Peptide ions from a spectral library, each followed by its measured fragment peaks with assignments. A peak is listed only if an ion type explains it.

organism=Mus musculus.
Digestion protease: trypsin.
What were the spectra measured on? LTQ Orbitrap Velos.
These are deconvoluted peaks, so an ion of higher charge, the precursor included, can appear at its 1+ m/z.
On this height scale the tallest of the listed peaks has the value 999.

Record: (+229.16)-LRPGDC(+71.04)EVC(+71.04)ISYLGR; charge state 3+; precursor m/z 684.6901
136.075 -> 20 "imm(Y)"
175.119 -> 26 "y1"
595.319 -> 55 "y5"
708.402 -> 31 "y6"
751.430 -> 21 "b5-NH3"
768.455 -> 61 "b5"
845.414 -> 15 "b12-H2O 2+"
882.451 -> 69 "y7"
981.516 -> 26 "y8"
1071.544 -> 41 "b7"
1170.613 -> 29 "b8"
1284.609 -> 27 "y10"
1344.662 -> 33 "b9"
1457.740 -> 13 "b10"
1526.764 -> 20 "b11-H2O"
1544.781 -> 25 "b11"
2052.052 -> 999 "prec"
Conf.: 0.99

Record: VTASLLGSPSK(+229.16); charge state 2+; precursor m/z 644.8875
145.099 -> 29 "int(TA-CO)"
159.078 -> 48 "int(AS)"
173.094 -> 85 "int(TA)"
173.130 -> 217 "a2"
183.114 -> 254 "b2-H2O"
199.181 -> 50 "int(LL-CO)"
201.125 -> 389 "b2"
227.177 -> 41 "int(LL)"
230.172 -> 350 "cleaved tag"
242.115 -> 224 "int(GSP)"
254.152 -> 372 "b3-H2O"
260.126 -> 135 "int(TAS)"
272.162 -> 91 "b3"
296.200 -> 49 "int(SLL-H2O)"
314.210 -> 50 "int(SLL)"
341.184 -> 285 "b4-H2O"
355.200 -> 174 "int(LGSP)"
359.195 -> 107 "b4"
373.209 -> 65 "int(TASL)"
376.279 -> 242 "y1"
454.270 -> 46 "b5-H2O"
463.311 -> 156 "y2"
560.364 -> 999 "y3"
629.386 -> 22 "y4-H2O"
647.396 -> 322 "y4"
686.412 -> 104 "y5-H2O"
704.419 -> 929 "y5"
799.497 -> 34 "y6-H2O"
817.505 -> 434 "y6"
930.583 -> 68 "y7"
1017.618 -> 40 "y8"
Conf.: 0.99

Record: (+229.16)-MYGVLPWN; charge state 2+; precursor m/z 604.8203
159.092 -> 148 "imm(W)"
230.171 -> 318 "cleaved tag"
256.145 -> 319 "int(PW-CO)"
284.140 -> 243 "int(PW)"
302.113 -> 155 "y2-NH3"
319.141 -> 73 "y2"
333.213 -> 75 "a1"
361.212 -> 249 "b1"
399.165 -> 205 "y3-NH3"
416.197 -> 86 "y3"
524.273 -> 181 "b2"
581.297 -> 923 "b3"
652.372 -> 560 "a4"
680.366 -> 999 "b4"
793.453 -> 350 "b5"
Conf.: 0.99

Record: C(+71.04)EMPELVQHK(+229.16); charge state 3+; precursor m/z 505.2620
101.071 -> 59 "imm(Q)"
102.055 -> 149 "imm(E)"
104.053 -> 230 "imm(M)"
110.071 -> 841 "imm(H)"
147.059 -> 327 "a1"
199.108 -> 84 "int(PE-CO)"
227.103 -> 331 "int(PE)"
230.171 -> 423 "cleaved tag"
276.102 -> 478 "a2"
304.097 -> 476 "b2"
312.686 -> 92 "y3-NH3 2+"
321.200 -> 55 "y3 2+"
340.187 -> 362 "int(PEL)"
358.144 -> 91 "int(EMP)"
376.277 -> 999 "y1"
435.139 -> 93 "b3"
439.256 -> 121 "int(PELV)"
471.225 -> 56 "int(MPEL)"
491.796 -> 99 "y6 2+"
513.336 -> 730 "y2"
531.815 -> 61 "y7-NH3 2+"
567.312 -> 46 "int(PELVQ)"
624.368 -> 146 "y3-NH3"
641.393 -> 461 "y3"
740.464 -> 306 "y4"
853.547 -> 177 "y5"
1079.643 -> 668 "y7"
1210.682 -> 189 "y8"
Conf.: 0.99